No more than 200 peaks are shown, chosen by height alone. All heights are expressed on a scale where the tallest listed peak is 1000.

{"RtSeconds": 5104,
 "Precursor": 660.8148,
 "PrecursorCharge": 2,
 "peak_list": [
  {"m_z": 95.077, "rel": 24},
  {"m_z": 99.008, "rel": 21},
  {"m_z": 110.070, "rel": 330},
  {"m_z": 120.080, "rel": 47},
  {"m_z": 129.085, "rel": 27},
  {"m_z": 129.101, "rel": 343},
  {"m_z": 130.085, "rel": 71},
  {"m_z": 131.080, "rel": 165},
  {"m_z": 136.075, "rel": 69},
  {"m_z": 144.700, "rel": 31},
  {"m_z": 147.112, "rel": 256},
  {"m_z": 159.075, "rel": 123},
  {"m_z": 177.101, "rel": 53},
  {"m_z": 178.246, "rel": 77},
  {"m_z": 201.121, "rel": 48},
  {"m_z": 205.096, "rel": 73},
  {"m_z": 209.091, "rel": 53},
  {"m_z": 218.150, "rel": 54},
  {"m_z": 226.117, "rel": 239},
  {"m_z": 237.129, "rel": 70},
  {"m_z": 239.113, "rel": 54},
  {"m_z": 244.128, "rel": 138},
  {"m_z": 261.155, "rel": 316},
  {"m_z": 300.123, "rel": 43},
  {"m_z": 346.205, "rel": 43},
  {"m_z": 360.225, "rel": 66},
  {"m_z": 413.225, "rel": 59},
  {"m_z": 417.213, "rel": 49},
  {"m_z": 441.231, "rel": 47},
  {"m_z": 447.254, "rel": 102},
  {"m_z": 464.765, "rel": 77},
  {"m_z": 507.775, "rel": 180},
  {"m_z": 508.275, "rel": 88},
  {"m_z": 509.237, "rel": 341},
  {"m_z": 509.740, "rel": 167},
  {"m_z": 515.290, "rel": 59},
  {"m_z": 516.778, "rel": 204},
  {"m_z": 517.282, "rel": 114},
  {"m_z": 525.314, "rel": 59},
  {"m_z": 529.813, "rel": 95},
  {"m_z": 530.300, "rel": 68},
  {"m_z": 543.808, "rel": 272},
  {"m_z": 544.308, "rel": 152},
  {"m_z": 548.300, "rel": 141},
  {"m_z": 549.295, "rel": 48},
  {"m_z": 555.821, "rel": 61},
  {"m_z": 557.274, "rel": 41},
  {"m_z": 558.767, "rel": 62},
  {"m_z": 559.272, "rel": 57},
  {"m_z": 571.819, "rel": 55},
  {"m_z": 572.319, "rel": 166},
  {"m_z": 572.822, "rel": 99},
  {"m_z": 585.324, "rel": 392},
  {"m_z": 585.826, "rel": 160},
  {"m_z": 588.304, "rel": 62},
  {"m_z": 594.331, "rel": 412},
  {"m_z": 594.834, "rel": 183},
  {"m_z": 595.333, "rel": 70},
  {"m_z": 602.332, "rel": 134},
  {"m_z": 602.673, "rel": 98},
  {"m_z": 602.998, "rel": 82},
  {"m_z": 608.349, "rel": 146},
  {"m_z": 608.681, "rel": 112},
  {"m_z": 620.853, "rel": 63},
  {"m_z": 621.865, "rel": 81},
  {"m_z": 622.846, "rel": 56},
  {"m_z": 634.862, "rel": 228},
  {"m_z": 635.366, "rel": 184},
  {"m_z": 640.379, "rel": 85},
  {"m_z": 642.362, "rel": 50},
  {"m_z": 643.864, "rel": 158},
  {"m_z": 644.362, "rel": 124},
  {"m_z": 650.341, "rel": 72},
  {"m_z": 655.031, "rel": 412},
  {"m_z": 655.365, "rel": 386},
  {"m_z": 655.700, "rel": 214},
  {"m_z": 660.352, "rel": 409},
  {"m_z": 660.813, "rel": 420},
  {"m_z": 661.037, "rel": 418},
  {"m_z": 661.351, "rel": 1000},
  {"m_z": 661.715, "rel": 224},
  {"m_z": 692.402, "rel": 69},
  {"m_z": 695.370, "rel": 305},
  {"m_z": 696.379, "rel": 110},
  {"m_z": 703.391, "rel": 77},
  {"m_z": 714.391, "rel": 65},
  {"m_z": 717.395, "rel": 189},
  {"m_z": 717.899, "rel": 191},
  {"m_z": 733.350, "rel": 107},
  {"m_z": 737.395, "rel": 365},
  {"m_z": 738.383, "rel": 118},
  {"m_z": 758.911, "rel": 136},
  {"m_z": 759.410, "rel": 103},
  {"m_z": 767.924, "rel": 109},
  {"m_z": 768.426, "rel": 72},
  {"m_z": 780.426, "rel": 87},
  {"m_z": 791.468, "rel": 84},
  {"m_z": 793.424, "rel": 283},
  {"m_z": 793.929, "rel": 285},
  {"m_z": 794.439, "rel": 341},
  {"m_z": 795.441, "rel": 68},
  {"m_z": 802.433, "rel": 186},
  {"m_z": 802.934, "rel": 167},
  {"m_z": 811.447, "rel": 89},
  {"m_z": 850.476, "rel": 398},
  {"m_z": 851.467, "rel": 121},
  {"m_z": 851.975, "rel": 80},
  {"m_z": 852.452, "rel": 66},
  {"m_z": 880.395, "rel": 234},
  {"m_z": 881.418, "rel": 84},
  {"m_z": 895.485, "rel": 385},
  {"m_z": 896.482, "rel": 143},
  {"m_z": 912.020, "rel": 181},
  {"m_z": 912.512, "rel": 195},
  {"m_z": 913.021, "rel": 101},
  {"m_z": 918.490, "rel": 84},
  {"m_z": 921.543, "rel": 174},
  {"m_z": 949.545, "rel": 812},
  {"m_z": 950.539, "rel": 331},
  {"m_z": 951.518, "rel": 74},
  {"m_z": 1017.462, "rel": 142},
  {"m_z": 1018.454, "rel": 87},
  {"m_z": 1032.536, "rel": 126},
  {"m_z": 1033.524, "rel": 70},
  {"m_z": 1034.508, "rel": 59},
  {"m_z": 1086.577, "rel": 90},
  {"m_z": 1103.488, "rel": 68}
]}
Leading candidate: GFVHFEEEGAAK, probability 0.75; other, probability 0.25
Measured neutral mass: 1319.615 Da
Assigned peaks:
immonium H	110.070
immonium F	120.080
y1-H2O	129.101
y1-NH3	130.085
y1	147.112
a2	177.101
y2-NH3	201.121
b2	205.096
y2	218.150
y4	346.205
b4	441.231
y9++	509.237
y9++ iso1	509.740
y10++	558.767
y10++ iso1	559.272
b5	588.304
prec++	660.813
y7	733.350
y8	880.395
y9	1017.462
b10	1103.488

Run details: Sample conditions: organism: Saccharomyces cerevisiae. Proteolysis was carried out with trypsin. Method used for fragmentation: HCD.